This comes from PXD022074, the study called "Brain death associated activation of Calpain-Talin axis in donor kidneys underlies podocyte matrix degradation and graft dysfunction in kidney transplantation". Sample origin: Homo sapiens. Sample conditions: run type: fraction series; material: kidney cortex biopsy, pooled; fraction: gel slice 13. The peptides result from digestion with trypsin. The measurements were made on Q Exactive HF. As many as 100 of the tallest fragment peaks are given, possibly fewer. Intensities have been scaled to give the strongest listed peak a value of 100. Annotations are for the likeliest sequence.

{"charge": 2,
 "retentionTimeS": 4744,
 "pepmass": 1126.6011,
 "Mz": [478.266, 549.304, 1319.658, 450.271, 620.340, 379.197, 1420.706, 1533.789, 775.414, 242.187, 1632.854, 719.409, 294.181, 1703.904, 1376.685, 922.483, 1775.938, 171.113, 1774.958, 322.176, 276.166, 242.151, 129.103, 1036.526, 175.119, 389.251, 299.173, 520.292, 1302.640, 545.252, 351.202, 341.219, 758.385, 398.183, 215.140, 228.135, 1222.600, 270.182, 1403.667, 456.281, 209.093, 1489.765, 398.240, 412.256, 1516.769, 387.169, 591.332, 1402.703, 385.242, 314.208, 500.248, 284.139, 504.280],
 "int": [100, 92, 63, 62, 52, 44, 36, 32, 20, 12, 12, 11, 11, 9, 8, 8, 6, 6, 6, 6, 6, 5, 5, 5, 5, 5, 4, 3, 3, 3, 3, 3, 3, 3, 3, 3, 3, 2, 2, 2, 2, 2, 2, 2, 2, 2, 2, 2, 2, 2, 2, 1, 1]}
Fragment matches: 171.113 int. IG | 175.119 y1 | 209.093 b2 | 215.140 int. IT | 228.135 int. GVA | 242.151 int. VAA | 270.182 int. IGV | 276.166 y2 | 284.139 int. PW | 294.181 a3 | 299.173 int. GVAA | 314.208 int. VIT | 322.176 b3 | 341.219 int. IGVA | 351.202 a4 | 379.197 b4 | 385.242 int. AVIT | 387.169 int. PSAM | 389.251 y3 | 398.183 int. PWN | 450.271 a5 | 478.266 b5 | 520.292 y4 | 545.252 int. PWNF | 549.304 b6 | 591.332 y5 | 620.340 b7 | 719.409 b8 | 758.385 y7-NH3 | 775.414 y7 | 922.483 y8 | 1036.526 y9 | 1222.600 y10 | 1302.640 y11-NH3 | 1319.658 y11 | 1402.703 y12-H2O | 1403.667 y12-NH3 | 1420.706 y12 | 1516.769 y13-NH3 | 1533.789 y13 | 1632.854 y14 | 1703.904 y15
Sequence: [-17.0265]-QPIGVAAVITPWNFPSAMITR
Probability: 99%
Calculated monoisotopic mass: 2251.1823 Da | Precursor error: +2.4 ppm | Share of listed intensity explained: 93% | Cleavages seen: 18 of 20 | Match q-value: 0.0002 | Observed mass: 2251.188 Da | Residues whose order the peaks leave open: Q1-P2, P15-S16